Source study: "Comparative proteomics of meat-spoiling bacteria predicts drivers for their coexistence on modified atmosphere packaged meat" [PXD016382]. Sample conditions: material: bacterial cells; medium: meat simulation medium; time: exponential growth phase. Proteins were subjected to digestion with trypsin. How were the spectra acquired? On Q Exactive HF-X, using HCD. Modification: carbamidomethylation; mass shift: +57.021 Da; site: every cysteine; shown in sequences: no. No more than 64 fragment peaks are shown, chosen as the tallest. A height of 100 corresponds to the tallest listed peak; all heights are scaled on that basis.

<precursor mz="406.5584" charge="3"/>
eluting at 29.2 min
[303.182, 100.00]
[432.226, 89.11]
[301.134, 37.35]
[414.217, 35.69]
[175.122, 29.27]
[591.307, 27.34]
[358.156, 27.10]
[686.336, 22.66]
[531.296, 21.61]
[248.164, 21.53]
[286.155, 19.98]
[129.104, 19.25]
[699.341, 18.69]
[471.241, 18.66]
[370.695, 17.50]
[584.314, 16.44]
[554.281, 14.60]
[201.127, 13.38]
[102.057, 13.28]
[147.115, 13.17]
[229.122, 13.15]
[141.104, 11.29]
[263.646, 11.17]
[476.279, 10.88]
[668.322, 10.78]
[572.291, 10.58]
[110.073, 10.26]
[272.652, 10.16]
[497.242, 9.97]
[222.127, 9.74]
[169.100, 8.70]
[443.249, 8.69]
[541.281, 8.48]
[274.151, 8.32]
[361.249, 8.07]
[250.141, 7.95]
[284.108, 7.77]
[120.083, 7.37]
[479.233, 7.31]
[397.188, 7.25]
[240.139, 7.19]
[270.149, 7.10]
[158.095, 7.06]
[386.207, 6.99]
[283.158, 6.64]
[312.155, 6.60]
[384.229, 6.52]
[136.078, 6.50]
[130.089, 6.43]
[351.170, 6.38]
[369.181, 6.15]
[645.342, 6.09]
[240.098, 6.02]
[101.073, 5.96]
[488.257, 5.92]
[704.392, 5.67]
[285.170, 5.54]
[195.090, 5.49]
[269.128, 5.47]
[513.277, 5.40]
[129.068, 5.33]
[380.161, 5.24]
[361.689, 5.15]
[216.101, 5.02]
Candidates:
1) QKEQIDDITK, highly likely, 90%
PTMs: none | Elemental formula: C51H88N14O20 | Theoretical neutral mass: 1216.6299 Da | Precursor error: +19.2 ppm | Bond coverage: 7 of 9 | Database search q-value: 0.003 | From protein: Alkaline phosphatase (CKN69_12880, A0A2R8A1R6) | Residues: 658-667 | Organism: Carnobacterium divergens | Neutral mass: 1216.653 Da | Order not shown by the fragments: Q1-E3
Peak annotations:
[303.182, 100.00] (unknown)
[432.226, 89.11] (unknown)
[301.134, 37.35] (unknown)
[414.217, 35.69] (unknown)
[175.122, 29.27] (unknown)
[591.307, 27.34] (y5)
[358.156, 27.10] (unknown)
[686.336, 22.66] (unknown)
[531.296, 21.61] (unknown)
[248.164, 21.53] (y2)
[286.155, 19.98] (unknown)
[129.104, 19.25] (y1-H2O)
[699.341, 18.69] (unknown)
[471.241, 18.66] (unknown)
[370.695, 17.50] (unknown)
[584.314, 16.44] (unknown)
[554.281, 14.60] (unknown)
[201.127, 13.38] (unknown)
[102.057, 13.28] (immonium E)
[147.115, 13.17] (y1)
[229.122, 13.15] (unknown)
[141.104, 11.29] (unknown)
[263.646, 11.17] (unknown)
[476.279, 10.88] (y4)
[668.322, 10.78] (unknown)
[572.291, 10.58] (unknown)
[110.073, 10.26] (unknown)
[272.652, 10.16] (unknown)
[497.242, 9.97] (b4-NH3)
[222.127, 9.74] (unknown)
[169.100, 8.70] (unknown)
[443.249, 8.69] (unknown)
[541.281, 8.48] (unknown)
[274.151, 8.32] (unknown)
[361.249, 8.07] (y3)
[250.141, 7.95] (unknown)
[284.108, 7.77] (unknown)
[120.083, 7.37] (b2-H2O++)
[479.233, 7.31] (unknown)
[397.188, 7.25] (unknown)
[240.139, 7.19] (b2-NH3)
[270.149, 7.10] (unknown)
[158.095, 7.06] (unknown)
[386.207, 6.99] (b3)
[283.158, 6.64] (unknown)
[312.155, 6.60] (unknown)
[384.229, 6.52] (unknown)
[136.078, 6.50] (unknown)
[130.089, 6.43] (y1-NH3)
[351.170, 6.38] (unknown)
[369.181, 6.15] (b3-NH3)
[645.342, 6.09] (unknown)
[240.098, 6.02] (unknown)
[101.073, 5.96] (a1)
[488.257, 5.92] (unknown)
[704.392, 5.67] (y6)
[285.170, 5.54] (unknown)
[195.090, 5.49] (unknown)
[269.128, 5.47] (unknown)
[513.277, 5.40] (unknown)
[129.068, 5.33] (unknown)
[380.161, 5.24] (unknown)
[361.689, 5.15] (unknown)
[216.101, 5.02] (unknown)
Looks chimeric with: YHGLTNVEQR/3 at m/z 406.21, with y1 175.122, b2 301.134, y2 303.182, b3 358.156, y3 432.226, b4 471.241, y4 531.296, b5 572.291, y5 645.342, b6 686.336